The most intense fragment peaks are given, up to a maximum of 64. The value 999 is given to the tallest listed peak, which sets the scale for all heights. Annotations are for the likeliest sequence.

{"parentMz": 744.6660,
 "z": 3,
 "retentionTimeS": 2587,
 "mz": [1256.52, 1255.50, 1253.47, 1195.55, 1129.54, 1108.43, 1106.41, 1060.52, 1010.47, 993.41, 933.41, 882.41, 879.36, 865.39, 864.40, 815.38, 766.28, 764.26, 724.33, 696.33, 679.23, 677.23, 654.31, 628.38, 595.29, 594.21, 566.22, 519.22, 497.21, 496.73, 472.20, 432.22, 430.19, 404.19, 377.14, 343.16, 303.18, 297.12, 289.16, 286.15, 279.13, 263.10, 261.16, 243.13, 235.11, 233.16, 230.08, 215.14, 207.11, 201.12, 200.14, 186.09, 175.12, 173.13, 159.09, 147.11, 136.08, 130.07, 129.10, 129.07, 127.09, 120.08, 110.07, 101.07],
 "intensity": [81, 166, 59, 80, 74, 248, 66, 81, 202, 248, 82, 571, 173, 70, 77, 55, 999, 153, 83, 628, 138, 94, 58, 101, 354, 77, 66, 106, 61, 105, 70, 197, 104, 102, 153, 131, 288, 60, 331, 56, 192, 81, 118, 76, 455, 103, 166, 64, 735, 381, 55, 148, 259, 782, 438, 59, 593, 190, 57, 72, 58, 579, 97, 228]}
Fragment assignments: imm Q 101.07; imm Y 136.08; imm W 159.09; a2 173.13; y1 175.12; internal-GQ 186.09; b2 201.12; internal-LE-CO 215.14; internal-ND 230.08; internal-LE 243.13; y2-NH3 286.15; y2 303.18; internal-NDL 343.16; b4 430.19; y3 432.22; internal-NDLE 472.20; y7-H2O++ 496.73; y4 595.29; b6-H2O 654.31; y5 696.33; y6-H2O 864.40; y6-NH3 865.39; y6 882.41; y7 1010.47; y9 1195.55
Proposed peptide: TVNDLEDSYGQQWTYEQR (very high, 99%)
PTMs: none
Molecular formula: C96H138N26O36
Calculated mass: 2230.9767 Da
Cleavages seen: 10 of 17
Protein: Sodium/potassium-transporting ATPase subunit alpha-3 (Atp1a3, Q6PIC6)
Protein positions: 884-901
Protein's organism: Mus musculus
Further peaks fit a co-eluting peptide: SFFDNISC(cam)DDNR (2+, m/z 745.30): b2 235.11; y2 289.16; y3 404.19; y4 519.22; b6 724.33; y6 766.28; y7 879.36; y9 1108.43; y10 1255.50

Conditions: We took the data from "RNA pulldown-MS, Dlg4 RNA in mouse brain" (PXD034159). The biological source of the sample is Mus musculus. Digestion of the proteins employed trypsin. These spectra were measured on Q Exactive HF.